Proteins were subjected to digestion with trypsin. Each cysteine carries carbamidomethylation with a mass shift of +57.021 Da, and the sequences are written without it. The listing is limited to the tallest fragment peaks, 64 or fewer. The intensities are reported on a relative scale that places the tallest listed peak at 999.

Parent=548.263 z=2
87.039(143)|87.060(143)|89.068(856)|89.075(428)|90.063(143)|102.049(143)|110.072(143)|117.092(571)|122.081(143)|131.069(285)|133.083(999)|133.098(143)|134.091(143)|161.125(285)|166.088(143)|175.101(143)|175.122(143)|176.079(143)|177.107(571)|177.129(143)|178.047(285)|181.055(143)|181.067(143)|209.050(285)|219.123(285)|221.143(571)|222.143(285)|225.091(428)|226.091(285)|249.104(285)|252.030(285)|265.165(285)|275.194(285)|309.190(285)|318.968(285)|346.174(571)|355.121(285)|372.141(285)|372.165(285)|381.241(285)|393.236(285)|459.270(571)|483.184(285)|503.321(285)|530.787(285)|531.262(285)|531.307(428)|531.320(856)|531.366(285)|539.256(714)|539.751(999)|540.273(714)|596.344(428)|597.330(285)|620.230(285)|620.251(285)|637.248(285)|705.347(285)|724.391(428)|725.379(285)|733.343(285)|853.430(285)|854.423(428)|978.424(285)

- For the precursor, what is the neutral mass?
  1094.511 Da. Working: subtract the proton mass 1.00728 from the m/z, then multiply by 2.

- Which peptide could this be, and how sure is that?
  QNEQHIGNR (0.90)

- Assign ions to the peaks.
  * 175.122 = y1
* 346.174 = y3
* 459.270 = y4
* 596.344 = y5
* 724.391 = y6
* 853.430 = y7
* 372.141 = b3
* 637.248 = b5
* 225.091 = b2-18
* 226.091 = b2-17
* 355.121 = b3-17
* 483.184 = b4-17
* 620.251 = b5-17
* 733.343 = b6-17
* 539.256 = precursor-18^2+
* 539.751 = precursor-17^2+
* 110.072 = imm(H)

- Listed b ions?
  b3 and b5.

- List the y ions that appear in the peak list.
  y1, y3, y4, y5, y6 and y7.